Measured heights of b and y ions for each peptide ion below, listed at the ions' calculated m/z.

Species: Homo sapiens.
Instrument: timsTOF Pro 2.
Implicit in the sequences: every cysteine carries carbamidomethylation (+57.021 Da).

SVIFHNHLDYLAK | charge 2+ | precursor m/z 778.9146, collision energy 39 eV
* (331.234, 568) <y3>
* (494.297, 878) <y4>
* (584.319, 689) <b5>
* (609.324, 220) <y5>
* (698.362, 507) <b6>
* (722.408, 999) <y6>
* (859.467, 681) <y7>
* (973.510, 492) <y8>
* (1063.532, 863) <b9>
* (1110.569, 666) <y9>
* (1257.637, 356) <y10>
* (1339.679, 492) <b11>
* (1370.722, 795) <y11>
* (1410.716, 522) <b12>

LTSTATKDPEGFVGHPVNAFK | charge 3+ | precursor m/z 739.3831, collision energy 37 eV
* (215.139, 527) <b2>
* (294.181, 527) <y2>
* (365.218, 134) <y3>
* (406.724, 644) <y7++>
* (435.235, 790) <y8++>
* (474.256, 234) <b5>
* (479.261, 443) <y4>
* (551.275, 322) <b11++>
* (558.303, 464) <y10++>
* (575.304, 293) <b6>
* (578.330, 489) <y5>
* (586.814, 999) <y11++>
* (624.809, 715) <b12++>
* (675.382, 372) <y6>
* (699.862, 443) <y13++>
* (702.854, 869) <b14++>
* (757.375, 535) <y14++>
* (771.383, 501) <b15++>
* (812.441, 510) <y7>
* (818.425, 585) <b8>
* (821.423, 309) <y15++>
* (869.444, 456) <b17++>
* (869.463, 485) <y8>
* (907.465, 451) <y17++>
* (961.984, 414) <b19++>
* (968.531, 146) <y9>
* (1001.505, 878) <y19++>
* (1035.518, 293) <b20++>
* (1044.521, 660) <b10>
* (1052.029, 506) <y20++>
* (1101.542, 485) <b11>
* (1115.600, 251) <y10>
* (1248.611, 272) <b12>
* (1347.679, 167) <b13>
* (1398.716, 460) <y13>
* (1404.701, 443) <b14>

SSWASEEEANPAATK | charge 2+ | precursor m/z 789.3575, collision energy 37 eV
* (361.151, 999) <b3>
* (487.287, 705) <y5>
* (672.367, 672) <y7>
* (801.410, 445) <y8>
* (930.453, 284) <y9>
* (977.385, 355) <b9>
* (1091.428, 592) <b10>
* (1146.527, 511) <y11>
* (1217.564, 417) <y12>
* (1330.555, 336) <b13>

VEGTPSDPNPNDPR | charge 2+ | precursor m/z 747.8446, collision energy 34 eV
* (272.172, 999) <y2>
* (286.140, 469) <b3>
* (387.187, 614) <b4>
* (387.199, 389) <y3>
* (598.294, 501) <y5>
* (686.299, 421) <b7>
* (712.337, 299) <y6>
* (809.390, 389) <y7>
* (897.395, 286) <b9>
* (924.417, 328) <y8>
* (1011.449, 29) <y9>
* (1108.491, 321) <b11>
* (1108.502, 363) <y10>
* (1223.517, 260) <b12>
* (1266.571, 328) <y12>

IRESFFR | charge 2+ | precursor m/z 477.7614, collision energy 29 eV
* (399.235, 945) <b3>
* (556.288, 999) <y4>
* (633.336, 700) <b5>
* (685.330, 586) <y5>
* (780.404, 574) <b6>

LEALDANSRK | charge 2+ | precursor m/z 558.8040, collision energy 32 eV
* (243.134, 490) <b2>
* (314.171, 616) <b3>
* (504.289, 620) <y4>
* (575.326, 375) <y5>
* (613.319, 553) <b6>
* (690.353, 999) <y6>
* (803.437, 735) <y7>
* (874.474, 778) <y8>
* (970.495, 237) <b9>
* (1003.517, 300) <y9>

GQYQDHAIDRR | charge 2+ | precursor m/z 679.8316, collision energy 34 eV
* (331.220, 491) <y2>
* (592.236, 824) <b5>
* (630.368, 999) <y5>
* (729.295, 924) <b6>
* (767.427, 991) <y6>
* (913.416, 716) <b8>
* (1028.443, 433) <b9>

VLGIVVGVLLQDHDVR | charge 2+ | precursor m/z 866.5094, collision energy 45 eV
* (213.160, 496) <b2>
* (270.181, 215) <b3>
* (274.187, 554) <y2>
* (383.265, 339) <b4>
* (389.214, 431) <y3>
* (482.334, 325) <b5>
* (526.273, 523) <y4>
* (581.402, 407) <b6>
* (638.424, 363) <b7>
* (641.300, 274) <y5>
* (737.492, 322) <b8>
* (769.359, 999) <y6>
* (850.576, 773) <b9>
* (882.443, 393) <y7>
* (963.660, 229) <b10>
* (995.527, 633) <y8>
* (1094.595, 424) <y9>
* (1151.617, 414) <y10>
* (1206.746, 226) <b12>
* (1250.685, 304) <y11>
* (1349.754, 188) <y12>

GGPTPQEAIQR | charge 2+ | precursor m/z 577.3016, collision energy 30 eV
* (303.178, 136) <y2>
* (313.151, 154) <b4>
* (410.203, 170) <b5>
* (416.262, 246) <y3>
* (487.299, 282) <y4>
* (538.262, 174) <b6>
* (616.341, 87) <y5>
* (667.305, 116) <b7>
* (738.342, 175) <b8>
* (744.400, 260) <y6>
* (841.453, 999) <y7>
* (942.500, 270) <y8>

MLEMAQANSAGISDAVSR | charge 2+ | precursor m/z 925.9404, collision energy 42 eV
* (245.132, 731) <b2>
* (374.174, 585) <b3>
* (432.257, 639) <y4>
* (505.215, 426) <b4>
* (576.252, 585) <b5>
* (634.315, 999) <y6>
* (704.311, 822) <b6>
* (747.400, 883) <y7>
* (775.348, 652) <b7>
* (804.421, 548) <y8>
* (875.458, 311) <y9>
* (889.391, 353) <b8>
* (962.490, 408) <y10>
* (1047.460, 871) <b10>
* (1076.533, 591) <y11>
* (1147.570, 901) <y12>
* (1217.565, 360) <b12>
* (1275.629, 591) <y13>
* (1346.666, 305) <y14>